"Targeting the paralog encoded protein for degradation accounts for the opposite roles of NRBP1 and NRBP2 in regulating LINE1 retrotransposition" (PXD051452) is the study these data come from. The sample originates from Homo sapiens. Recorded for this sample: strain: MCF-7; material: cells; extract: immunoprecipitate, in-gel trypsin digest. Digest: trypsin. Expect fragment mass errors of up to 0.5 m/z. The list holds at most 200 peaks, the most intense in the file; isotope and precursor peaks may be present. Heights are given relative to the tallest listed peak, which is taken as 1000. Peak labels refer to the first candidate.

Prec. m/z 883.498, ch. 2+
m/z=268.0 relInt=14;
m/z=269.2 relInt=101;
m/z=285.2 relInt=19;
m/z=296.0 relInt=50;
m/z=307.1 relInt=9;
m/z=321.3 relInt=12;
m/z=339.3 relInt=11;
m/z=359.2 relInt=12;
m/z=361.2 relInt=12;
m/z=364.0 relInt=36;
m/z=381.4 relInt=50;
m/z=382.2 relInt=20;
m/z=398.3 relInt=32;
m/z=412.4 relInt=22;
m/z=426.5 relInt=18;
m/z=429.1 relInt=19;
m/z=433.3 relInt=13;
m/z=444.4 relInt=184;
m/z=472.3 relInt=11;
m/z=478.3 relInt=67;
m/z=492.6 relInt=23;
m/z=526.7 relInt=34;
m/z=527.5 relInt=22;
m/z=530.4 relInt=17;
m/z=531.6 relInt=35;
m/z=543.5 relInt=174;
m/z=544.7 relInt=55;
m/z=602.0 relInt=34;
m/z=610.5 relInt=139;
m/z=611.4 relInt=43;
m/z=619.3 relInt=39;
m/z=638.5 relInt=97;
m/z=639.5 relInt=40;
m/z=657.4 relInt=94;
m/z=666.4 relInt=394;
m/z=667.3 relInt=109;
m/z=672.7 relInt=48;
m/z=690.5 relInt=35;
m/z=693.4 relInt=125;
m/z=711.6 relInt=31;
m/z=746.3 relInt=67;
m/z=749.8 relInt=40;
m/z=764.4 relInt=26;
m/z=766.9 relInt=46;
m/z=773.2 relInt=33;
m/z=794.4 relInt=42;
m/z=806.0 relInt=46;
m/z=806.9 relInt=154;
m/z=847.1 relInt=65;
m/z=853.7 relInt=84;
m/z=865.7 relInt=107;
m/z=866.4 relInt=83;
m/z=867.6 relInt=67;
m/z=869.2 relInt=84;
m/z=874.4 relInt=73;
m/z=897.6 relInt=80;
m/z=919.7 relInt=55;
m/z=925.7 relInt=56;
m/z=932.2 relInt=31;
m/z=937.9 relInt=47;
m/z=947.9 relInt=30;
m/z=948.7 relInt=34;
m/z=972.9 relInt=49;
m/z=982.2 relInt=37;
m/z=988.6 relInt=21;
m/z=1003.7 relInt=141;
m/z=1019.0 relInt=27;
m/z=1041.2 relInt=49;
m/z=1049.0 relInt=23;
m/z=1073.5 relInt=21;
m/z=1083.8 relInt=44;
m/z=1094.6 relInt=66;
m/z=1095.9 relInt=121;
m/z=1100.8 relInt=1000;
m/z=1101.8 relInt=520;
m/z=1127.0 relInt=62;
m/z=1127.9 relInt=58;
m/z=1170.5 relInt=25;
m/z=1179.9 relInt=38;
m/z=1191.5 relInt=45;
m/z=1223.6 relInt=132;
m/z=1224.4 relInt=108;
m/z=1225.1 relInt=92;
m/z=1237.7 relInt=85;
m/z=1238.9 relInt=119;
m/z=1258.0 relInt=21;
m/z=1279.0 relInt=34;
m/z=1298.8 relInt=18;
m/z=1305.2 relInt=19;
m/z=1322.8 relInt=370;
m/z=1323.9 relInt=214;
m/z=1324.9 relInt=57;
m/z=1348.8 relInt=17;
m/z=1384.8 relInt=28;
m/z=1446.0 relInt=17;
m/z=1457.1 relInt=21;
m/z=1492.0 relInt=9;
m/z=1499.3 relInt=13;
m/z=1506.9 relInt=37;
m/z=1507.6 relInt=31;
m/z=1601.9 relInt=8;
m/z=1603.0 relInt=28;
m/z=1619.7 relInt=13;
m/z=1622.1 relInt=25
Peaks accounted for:
- 444.4: y4+
- 543.5: y5+
- 1003.7: y9+
- 1100.8: y10+
- 1237.7: y11+
- 1384.8: y12+
- 693.4: y12++
- 806.0: y14++
- 269.2: b2+
- 666.4: b5+
- 1094.6: b9+
- 1223.6: b10+
- 1322.8: b11+
- 1506.9: b13+
- 1083.8: y10-NH3+
- 610.5: y11-H2O++
- 638.5: a5+
- 667.3: b5+ isotope
- 1101.8: y10+ isotope
- 1224.4: b10+ isotope
- 1323.9: b11+ isotope
Sequence: [Delta:H(2)C(2)]-ELLFHPALFEVPSLK
Probability: 90%
Runners-up: n/a
Calculated mass: 1764.9814 Da | Explained intensity: 55% | Bond coverage: 10 of 14